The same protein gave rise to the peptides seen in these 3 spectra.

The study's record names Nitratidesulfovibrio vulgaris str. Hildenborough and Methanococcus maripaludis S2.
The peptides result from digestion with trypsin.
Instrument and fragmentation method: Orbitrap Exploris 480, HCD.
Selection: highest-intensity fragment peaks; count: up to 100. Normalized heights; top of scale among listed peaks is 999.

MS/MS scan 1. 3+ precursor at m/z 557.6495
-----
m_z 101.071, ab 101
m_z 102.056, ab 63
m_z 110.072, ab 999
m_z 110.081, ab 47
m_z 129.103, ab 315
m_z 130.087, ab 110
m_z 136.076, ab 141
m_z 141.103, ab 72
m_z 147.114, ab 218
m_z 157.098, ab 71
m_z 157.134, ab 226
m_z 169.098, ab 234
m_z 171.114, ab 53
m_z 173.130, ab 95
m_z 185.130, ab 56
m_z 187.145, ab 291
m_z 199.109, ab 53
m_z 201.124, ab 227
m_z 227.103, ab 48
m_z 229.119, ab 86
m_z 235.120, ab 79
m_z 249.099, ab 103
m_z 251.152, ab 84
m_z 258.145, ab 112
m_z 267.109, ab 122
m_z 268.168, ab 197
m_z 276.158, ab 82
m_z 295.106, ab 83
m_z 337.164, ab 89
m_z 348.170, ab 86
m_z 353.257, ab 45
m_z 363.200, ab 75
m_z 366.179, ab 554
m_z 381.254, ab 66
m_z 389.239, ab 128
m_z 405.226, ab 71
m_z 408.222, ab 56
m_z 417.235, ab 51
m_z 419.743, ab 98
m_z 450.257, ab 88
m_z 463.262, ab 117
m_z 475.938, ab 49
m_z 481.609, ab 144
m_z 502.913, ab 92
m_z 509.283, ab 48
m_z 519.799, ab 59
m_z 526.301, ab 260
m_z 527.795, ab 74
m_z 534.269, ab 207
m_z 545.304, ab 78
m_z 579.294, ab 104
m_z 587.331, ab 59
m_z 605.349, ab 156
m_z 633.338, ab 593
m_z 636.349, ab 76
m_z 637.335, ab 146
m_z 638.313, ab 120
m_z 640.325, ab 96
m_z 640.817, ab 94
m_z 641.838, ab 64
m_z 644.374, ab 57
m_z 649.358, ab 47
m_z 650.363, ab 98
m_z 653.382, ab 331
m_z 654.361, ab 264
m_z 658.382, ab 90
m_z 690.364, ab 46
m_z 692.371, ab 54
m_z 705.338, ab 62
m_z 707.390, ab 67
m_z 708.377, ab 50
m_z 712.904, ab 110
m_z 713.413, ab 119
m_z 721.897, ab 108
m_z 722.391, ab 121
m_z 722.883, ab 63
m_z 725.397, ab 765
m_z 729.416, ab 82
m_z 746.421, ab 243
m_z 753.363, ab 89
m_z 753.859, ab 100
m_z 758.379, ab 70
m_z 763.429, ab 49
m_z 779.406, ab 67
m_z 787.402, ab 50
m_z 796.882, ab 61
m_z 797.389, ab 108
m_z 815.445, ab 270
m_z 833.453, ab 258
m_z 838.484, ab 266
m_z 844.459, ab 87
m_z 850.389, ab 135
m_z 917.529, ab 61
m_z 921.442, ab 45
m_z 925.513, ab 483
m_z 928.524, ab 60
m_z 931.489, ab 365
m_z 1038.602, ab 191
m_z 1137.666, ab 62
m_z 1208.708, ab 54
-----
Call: VEHPAVLSLAQHLEK - 0.99
Interpreted peaks: 147.114 y1 | 276.158 y2 | 389.239 y3 | 526.301 y4 | 654.361 y5 | 725.397 y6 | 363.200 y6^2+ | 838.484 y7 | 419.743 y7^2+ | 925.513 y8 | 463.262 y8^2+ | 1038.602 y9 | 519.799 y9^2+ | 1137.666 y10 | 1208.708 y11 | 653.382 y12^2+ | 481.609 y13^3+ | 229.119 b2 | 366.179 b3 | 534.269 b5 | 633.338 b6 | 746.421 b7 | 833.453 b8 | 417.235 b8^2+ | 509.283 b10^2+ | 129.103 y1-H2O | 130.087 y1-NH3 | 258.145 y2-H2O | 636.349 y5-H2O | 637.335 y5-NH3 | 707.390 y6-H2O | 708.377 y6-NH3 | 644.374 y12-H2O^2+ | 712.904 y13-H2O^2+ | 348.170 b3-H2O | 815.445 b8-H2O | 408.222 b8-H2O^2+ | 928.524 b9-H2O | 201.124 a2 | 141.103 internal PA-CO | 157.134 internal LA-CO | 169.098 internal PA | 171.114 internal AV | 185.130 internal LA | 235.120 internal HP | 249.099 internal EH-H2O | 251.152 internal HL | 267.109 internal EH | 268.168 internal PAV | 337.164 internal AQH | 381.254 internal PAVL | 405.226 internal HPAV | 101.071 Imm-Q | 102.056 Imm-E | 110.072 Imm-H

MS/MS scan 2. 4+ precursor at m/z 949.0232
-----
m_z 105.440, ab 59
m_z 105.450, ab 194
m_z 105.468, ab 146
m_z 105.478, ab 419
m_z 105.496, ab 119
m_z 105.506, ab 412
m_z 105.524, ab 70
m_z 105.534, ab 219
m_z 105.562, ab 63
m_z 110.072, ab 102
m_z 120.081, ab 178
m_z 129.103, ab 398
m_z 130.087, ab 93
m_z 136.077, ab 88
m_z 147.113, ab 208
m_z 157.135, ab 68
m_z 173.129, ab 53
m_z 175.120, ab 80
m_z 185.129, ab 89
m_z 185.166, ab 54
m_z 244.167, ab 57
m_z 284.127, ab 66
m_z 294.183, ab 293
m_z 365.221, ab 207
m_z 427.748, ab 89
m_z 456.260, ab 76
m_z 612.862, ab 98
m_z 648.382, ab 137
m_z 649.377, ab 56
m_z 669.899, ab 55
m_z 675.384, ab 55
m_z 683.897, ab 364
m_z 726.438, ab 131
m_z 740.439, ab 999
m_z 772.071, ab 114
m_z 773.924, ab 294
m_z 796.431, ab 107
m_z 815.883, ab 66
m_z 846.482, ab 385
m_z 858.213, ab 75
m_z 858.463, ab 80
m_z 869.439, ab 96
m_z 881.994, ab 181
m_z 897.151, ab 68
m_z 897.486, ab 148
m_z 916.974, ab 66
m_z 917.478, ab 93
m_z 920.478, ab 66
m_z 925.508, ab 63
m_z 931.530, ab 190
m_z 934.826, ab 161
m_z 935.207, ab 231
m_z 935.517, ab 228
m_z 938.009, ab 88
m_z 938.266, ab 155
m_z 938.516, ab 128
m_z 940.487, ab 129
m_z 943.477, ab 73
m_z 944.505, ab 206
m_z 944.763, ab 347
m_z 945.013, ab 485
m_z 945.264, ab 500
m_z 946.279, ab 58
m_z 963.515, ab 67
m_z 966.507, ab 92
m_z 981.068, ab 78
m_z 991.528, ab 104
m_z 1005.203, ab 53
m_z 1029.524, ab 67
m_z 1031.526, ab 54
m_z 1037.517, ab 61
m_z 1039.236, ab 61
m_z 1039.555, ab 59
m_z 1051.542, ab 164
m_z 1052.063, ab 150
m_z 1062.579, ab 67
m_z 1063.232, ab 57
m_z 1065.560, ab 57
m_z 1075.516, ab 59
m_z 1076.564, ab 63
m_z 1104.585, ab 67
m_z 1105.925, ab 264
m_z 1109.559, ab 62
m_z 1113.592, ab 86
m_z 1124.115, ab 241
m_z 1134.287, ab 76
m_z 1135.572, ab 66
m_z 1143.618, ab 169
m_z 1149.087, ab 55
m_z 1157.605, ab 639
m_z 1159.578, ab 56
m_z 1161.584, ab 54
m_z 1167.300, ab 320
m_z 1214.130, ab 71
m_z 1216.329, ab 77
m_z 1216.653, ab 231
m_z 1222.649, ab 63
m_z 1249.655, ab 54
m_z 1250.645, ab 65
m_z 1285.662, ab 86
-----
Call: ALRDRLESGLLAAIPDAVVNGDTANRLPNTSNIAFK - 0.99
Interpreted peaks: 147.113 y1 | 294.183 y2 | 365.221 y3 | 991.528 y9 | 773.924 y14^2+ | 916.974 y17^2+ | 966.507 y18^2+ | 1157.605 y22^2+ | 772.071 y22^3+ | 1214.130 y23^2+ | 1249.655 y24^2+ | 185.129 b2 | 456.260 b4 | 427.748 b7^2+ | 612.862 b11^2+ | 648.382 b12^2+ | 683.897 b13^2+ | 740.439 b14^2+ | 846.482 b16^2+ | 881.994 b17^2+ | 931.530 b18^2+ | 981.068 b19^2+ | 1124.115 b22^2+ | 897.151 b26^3+ | 1105.925 b32^3+ | 1143.618 b33^3+ | 1167.300 b34^3+ | 1216.329 b35^3+ | 129.103 y1-H2O | 130.087 y1-NH3 | 1149.087 y22-NH3^2+ | 675.384 b13-NH3^2+ | 157.135 a2 | 944.763 precursor-NH3^4+ | 284.127 internal PDA | 120.081 Imm-F | 897.486 b26^3+ isotope | 917.478 y17^2+ isotope | 945.013 precursor-NH3^4+ isotope | 945.264 precursor-NH3^4+ 2nd isotope | 1216.653 b35^3+ isotope

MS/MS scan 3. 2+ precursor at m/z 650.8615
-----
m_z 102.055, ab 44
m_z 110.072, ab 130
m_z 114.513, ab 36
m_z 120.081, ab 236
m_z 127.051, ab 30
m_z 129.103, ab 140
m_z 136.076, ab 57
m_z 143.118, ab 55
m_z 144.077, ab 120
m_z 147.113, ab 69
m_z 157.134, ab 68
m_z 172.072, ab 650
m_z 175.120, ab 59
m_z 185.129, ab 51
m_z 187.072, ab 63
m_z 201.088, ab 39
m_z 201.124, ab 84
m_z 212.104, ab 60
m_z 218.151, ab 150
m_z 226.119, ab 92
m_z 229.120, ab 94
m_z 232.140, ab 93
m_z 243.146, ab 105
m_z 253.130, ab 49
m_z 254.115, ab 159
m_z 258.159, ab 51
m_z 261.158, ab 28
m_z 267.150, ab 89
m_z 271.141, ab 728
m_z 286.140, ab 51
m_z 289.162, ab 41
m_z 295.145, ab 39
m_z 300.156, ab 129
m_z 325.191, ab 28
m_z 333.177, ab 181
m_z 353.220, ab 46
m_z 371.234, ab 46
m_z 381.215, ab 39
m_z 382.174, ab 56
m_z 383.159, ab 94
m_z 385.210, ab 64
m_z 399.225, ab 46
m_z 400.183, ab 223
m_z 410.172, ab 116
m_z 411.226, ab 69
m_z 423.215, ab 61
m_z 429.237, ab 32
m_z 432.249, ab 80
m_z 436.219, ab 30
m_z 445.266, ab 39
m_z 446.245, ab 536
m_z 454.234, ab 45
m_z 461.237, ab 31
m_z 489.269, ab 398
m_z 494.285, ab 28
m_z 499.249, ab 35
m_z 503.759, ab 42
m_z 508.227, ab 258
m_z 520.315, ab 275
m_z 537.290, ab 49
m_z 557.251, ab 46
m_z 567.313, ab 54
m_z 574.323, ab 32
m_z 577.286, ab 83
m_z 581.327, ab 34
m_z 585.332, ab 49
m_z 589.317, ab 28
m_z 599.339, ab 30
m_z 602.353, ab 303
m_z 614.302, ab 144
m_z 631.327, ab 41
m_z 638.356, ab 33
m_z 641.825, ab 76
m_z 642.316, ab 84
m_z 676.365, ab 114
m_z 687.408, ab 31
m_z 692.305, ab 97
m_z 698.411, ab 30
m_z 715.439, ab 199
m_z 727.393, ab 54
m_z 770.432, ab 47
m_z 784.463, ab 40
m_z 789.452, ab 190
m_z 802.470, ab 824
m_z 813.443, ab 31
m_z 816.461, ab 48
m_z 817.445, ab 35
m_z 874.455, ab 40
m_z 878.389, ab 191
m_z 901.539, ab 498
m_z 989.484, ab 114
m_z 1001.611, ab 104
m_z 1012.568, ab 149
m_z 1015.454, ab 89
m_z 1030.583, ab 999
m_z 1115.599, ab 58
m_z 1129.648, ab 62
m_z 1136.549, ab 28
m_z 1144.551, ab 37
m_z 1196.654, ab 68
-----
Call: NGVEVSLLGVDAK - 0.99
Interpreted peaks: 147.113 y1 | 218.151 y2 | 333.177 y3 | 432.249 y4 | 489.269 y5 | 602.353 y6 | 715.439 y7 | 802.470 y8 | 901.539 y9 | 1030.583 y10 | 1129.648 y11 | 172.072 b2 | 271.141 b3 | 400.183 b4 | 499.249 b5 | 129.103 y1-H2O | 201.124 y2-NH3 | 585.332 y6-NH3 | 698.411 y7-NH3 | 784.463 y8-H2O | 1012.568 y10-H2O | 253.130 b3-H2O | 254.115 b3-NH3 | 382.174 b4-H2O | 383.159 b4-NH3 | 144.077 a2 | 243.146 a3 | 187.072 internal DA | 229.120 internal VE | 286.140 internal GVE | 385.210 internal GVEV | 429.237 internal EVSL | 102.055 Imm-E
Further peaks fit a co-eluting peptide: FFDFIGERGGR/2 at m/z 650.83, with 175.120 y1 | 232.140 y2 | 289.162 y3 | 295.145 b2 | 410.172 b3 | 445.266 y4 | 631.327 y6

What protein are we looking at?
Cysteine desulfurase (DVU_0664, Q72EB4, Nitratidesulfovibrio vulgaris).

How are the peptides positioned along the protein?
VEHPAVLSLAQHLEK (97-111), NGVEVSLLGVDAK (112-124), ALRDRLESGLLAAIPDAVVNGDTANRLPNTSNIAFK (265-300).

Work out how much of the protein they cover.
The peptides include 64 of the 394 residues of the protein (16%).